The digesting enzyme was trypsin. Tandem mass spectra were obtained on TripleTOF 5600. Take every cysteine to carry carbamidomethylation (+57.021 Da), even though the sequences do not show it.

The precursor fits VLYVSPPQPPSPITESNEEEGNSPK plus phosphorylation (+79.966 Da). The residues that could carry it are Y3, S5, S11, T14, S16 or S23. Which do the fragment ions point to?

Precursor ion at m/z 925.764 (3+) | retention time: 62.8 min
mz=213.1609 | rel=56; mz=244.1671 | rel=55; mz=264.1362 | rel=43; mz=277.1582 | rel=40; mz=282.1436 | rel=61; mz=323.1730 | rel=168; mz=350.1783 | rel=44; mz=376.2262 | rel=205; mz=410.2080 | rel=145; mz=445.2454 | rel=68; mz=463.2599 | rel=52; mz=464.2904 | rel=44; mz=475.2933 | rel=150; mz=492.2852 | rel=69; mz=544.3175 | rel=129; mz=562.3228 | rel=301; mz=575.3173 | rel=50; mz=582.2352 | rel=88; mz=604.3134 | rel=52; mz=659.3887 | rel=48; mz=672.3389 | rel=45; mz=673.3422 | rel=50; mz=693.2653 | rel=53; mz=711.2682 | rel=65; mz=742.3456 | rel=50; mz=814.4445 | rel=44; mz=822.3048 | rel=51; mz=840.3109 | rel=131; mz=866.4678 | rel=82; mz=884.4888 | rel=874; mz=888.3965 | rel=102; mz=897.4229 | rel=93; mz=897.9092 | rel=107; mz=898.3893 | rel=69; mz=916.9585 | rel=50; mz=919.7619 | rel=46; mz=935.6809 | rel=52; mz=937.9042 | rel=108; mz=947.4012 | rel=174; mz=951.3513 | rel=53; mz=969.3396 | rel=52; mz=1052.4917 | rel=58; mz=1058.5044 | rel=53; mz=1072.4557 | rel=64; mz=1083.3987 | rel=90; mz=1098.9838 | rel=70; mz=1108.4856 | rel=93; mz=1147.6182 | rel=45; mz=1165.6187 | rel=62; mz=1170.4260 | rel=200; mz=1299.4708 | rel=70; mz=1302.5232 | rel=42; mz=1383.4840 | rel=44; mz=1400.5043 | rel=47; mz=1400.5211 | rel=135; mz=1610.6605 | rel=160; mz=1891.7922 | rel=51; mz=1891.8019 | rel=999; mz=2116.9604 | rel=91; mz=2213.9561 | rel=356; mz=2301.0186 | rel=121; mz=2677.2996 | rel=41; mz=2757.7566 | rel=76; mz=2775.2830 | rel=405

The site is S23, and the peptide is written VLYVSPPQPPSPITESNEEEGNS[+79.9663]PK. Checked against y5 at 582.2352, y7 at 840.3109 and y9 at 1083.3987: S23 fits, no fit for S16. S23, not T14, is consistent with y7 at 840.3109, y9 at 1083.3987 and y10 at 1170.4260. y10 at 1170.4260, y12 at 1400.5211 and y14 at 1610.6605 can be explained by S23 but not by S11.

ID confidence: very high, 99%
Ion assignments:
- b2, 213.16
- y2, 244.17
- internal-SPP-H2O, 264.14
- internal-SPP, 282.14
- internal-PPQ, 323.17
- b3, 376.23
- b4, 475.29
- internal-PPSPI, 492.29
- b5-H2O, 544.32
- b5, 562.32
- y5, 582.24
- internal-PPQPPS, 604.31
- b6, 659.39
- y6-H2O, 693.27
- y6, 711.27
- y7-H3PO4, 742.35
- y7-H2O, 822.30
- y7, 840.31
- b8-H2O, 866.47
- b8, 884.49
- y17-H3PO4++, 897.42
- prec-H2O+++, 919.76
- y17-NH3++, 937.90
- y8-H2O, 951.35
- y8, 969.34
- y20-H3PO4++, 1058.50
- y10-H3PO4, 1072.46
- y9, 1083.40
- y20-NH3++, 1098.98
- b11-H2O, 1147.62
- b11, 1165.62
- y10, 1170.43
- y11, 1299.47
- y12-H3PO4, 1302.52
- y12-NH3, 1383.48
- y12, 1400.52
- y14, 1610.66
- y17, 1891.79
- y20, 2213.96
- y21, 2301.02
- prec, 2775.28